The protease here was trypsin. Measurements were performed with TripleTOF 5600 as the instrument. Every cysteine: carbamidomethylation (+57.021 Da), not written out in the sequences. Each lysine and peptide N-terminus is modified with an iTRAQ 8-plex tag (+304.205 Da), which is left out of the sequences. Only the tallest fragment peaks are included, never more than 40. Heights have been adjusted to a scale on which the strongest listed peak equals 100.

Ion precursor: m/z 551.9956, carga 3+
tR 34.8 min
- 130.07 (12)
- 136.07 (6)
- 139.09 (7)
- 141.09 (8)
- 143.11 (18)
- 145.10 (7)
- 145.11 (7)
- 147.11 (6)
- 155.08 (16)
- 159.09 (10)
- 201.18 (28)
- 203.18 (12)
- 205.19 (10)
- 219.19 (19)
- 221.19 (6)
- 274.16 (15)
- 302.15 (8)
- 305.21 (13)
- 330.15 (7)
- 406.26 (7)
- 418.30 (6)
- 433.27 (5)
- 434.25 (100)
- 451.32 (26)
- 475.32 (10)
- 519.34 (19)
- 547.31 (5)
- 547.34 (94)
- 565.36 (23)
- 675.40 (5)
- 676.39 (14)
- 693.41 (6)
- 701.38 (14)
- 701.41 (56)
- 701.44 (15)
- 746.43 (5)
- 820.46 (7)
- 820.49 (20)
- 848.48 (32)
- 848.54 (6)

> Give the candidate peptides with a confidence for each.
#1 ELPGFLQNK (prob. 0.99)

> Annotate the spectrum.
155.08 -> int. PG, 305.21 -> whole tag, 406.26 -> a1, 434.25 -> b1, 451.32 -> y1, 519.34 -> a2, 547.34 -> b2, 565.36 -> y2, 676.39 -> y3-NH3, 693.41 -> y3, 701.41 -> b4, 848.48 -> b5